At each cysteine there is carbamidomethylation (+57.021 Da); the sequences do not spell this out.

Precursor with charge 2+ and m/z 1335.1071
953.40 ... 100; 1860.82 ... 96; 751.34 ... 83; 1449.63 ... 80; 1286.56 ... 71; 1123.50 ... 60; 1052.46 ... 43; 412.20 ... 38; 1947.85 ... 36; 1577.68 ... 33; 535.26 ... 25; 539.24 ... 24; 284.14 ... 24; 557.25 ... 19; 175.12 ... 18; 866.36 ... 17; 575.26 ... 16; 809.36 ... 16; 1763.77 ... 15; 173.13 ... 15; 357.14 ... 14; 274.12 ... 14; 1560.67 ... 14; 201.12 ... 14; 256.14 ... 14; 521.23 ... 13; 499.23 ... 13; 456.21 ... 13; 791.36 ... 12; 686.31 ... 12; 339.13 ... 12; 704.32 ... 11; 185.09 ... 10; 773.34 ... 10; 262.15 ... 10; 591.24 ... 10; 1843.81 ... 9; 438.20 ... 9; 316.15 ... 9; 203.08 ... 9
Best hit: SLDGTTFSPWQYYAVSDSECLSR
ID confidence: probable
Competing matches: nothing close
PTMs: only the fixed ones
Molecular formula: C117H169N29O41S
Monoisotopic mass: 2668.1751 Da
Precursor error: +9.2 ppm
Organism: Homo sapiens
Order not fixed by the main ion series: S1-L2, G4-T6, S18-E19, C20-L21
Peak identities:
* 173.13 = a2
* 175.12 = y1
* 185.09 = internal SP
* 201.12 = b2
* 256.14 = internal PW-28
* 262.15 = y2
* 274.12 = internal CL
* 284.14 = internal PW
* 316.15 = b3
* 412.20 = internal PWQ
* 456.21 = b5-18
* 499.23 = internal SPWQ
* 535.26 = y4
* 557.25 = b6-18
* 575.26 = b6
* 704.32 = b7-18
* 751.34 = y6
* 791.36 = b8-18
* 809.36 = b8
* 866.36 = y7
* 953.40 = y8
* 1052.46 = y9
* 1123.50 = y10
* 1286.56 = y11
* 1449.63 = y12
* 1560.67 = y13-17
* 1577.68 = y13
* 1763.77 = y14
* 1860.82 = y15
* 1947.85 = y16

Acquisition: The sample was prepared from Homo sapiens. Recorded for this sample: clinical group: histologically normal; time: fetal; material: testis; extract: basic reversed-phase peptide fractionation; method: basic reversed-phase fractionation, LTQ Orbitrap Elite; fraction: 27. The sample was digested using trypsin. Fragmentation was done with HCD.